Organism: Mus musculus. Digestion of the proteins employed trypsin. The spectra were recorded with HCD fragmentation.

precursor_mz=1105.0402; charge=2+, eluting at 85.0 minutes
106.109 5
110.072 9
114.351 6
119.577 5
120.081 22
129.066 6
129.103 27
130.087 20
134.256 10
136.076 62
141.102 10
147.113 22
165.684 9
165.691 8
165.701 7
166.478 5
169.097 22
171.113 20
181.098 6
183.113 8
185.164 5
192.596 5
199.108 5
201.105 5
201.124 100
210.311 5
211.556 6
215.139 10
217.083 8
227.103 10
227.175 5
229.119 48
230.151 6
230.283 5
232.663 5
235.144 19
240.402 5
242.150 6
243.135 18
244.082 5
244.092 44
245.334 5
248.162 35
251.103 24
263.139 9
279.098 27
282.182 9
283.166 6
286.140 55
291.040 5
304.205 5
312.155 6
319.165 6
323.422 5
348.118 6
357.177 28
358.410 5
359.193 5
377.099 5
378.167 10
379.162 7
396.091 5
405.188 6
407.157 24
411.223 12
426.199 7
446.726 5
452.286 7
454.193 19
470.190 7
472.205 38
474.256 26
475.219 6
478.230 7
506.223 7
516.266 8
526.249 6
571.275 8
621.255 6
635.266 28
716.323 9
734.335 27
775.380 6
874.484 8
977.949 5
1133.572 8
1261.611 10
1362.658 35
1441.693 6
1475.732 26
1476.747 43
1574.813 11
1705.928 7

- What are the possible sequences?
    DLGADYVLTEEELRMPETK: very high

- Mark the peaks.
  129.066 → internal GA
129.103 → y1-H2O
130.087 → y1-NH3
136.076 → immonium Y
147.113 → y1
171.113 → internal LG
199.108 → internal PE-CO
201.124 → a2
215.139 → internal LT
227.103 → internal PE
229.119 → b2
230.151 → y2-H2O
235.144 → internal YV-CO
242.150 → internal LGA
243.135 → internal EL
244.092 → internal GAD
248.162 → y2
251.103 → internal DY-CO
263.139 → internal YV
279.098 → internal DY
286.140 → b3
357.177 → b4
359.193 → y3-H2O
378.167 → internal DYV
407.157 → internal GADY
454.193 → b5-H2O
472.205 → b5
474.256 → y4
635.266 → b6
716.323 → b7-H2O
734.335 → b7
874.484 → y7
1261.611 → y10
1362.658 → y11
1475.732 → y12
1476.747 → y12 isotope
1574.813 → y13

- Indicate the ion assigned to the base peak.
  Assignment for m/z 201.124: a2, i.e. the first 2 residues (DL), charge 1+, minus CO.